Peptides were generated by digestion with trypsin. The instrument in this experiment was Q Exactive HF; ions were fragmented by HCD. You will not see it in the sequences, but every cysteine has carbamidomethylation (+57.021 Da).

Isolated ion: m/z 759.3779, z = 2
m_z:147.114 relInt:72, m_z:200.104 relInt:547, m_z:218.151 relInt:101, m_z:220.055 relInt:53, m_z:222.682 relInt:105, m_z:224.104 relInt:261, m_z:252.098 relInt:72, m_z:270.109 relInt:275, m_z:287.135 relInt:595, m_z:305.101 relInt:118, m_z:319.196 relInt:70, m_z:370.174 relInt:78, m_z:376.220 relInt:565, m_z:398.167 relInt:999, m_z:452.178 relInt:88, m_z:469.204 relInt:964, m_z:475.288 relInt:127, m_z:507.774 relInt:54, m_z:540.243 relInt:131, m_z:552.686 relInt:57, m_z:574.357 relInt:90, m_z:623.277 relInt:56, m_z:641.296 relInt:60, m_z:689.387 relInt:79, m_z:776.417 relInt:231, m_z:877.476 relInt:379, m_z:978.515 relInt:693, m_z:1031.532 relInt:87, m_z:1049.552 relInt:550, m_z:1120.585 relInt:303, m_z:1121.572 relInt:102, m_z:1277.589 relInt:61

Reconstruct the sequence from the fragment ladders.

The precursor has m/z 759.3779 and charge 2+, which gives a neutral mass of 1516.741 Da.

y ladder from the C-terminus, baseline water + proton = 19.018:
y1 147.114: +128.096 = K
y2 218.151: +71.037 = A
y3 319.196: +101.045 = T
y4 376.220: +57.024 = G
y5 475.288: +99.068 = V
y6 574.357: +99.069 = V
y7 689.387: +115.030 = D
y8 776.417: +87.030 = S
y9 877.476: +101.059 = T
y10 978.515: +101.039 = T
y11 1049.552: +71.037 = A
y12 1120.585: +71.033 = A
How far from the last y ion to MH+? 397.16 = a gap, not read here

b-ion series, N-terminus onward, starting at 1.007 (a proton):
b 270.109: +269.102 = a gap, not read here
b 398.167: +128.058 = Q
b 469.204: +71.037 = A
b 540.243: +71.039 = A
b 641.296: +101.053 = T

From these steps alone: [269.102 Da]QAATTSDVVGTAK.

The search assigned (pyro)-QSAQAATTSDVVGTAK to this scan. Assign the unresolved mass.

269.102: (pyro)-QSA, 269.101 by calculation
Its calculated mass is 1516.737 Da, and the precursor gives 1516.741.

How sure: high, 99%
Fragment assignments: 147.11: y1, 200.10: int. AQ, 218.15: y2, 252.10: b3-H2O, 270.11: b3, 287.14: int. SAQ, 319.20: y3, 370.17: a4, 376.22: y4, 398.17: b4, 452.18: b5-NH3, 469.20: b5, 475.29: y5, 540.24: b6, 574.36: y6, 623.28: b7-H2O, 641.30: b7, 689.39: y7, 776.42: y8, 877.48: y9, 978.52: y10, 1031.53: y11-H2O, 1049.55: y11, 1120.59: y12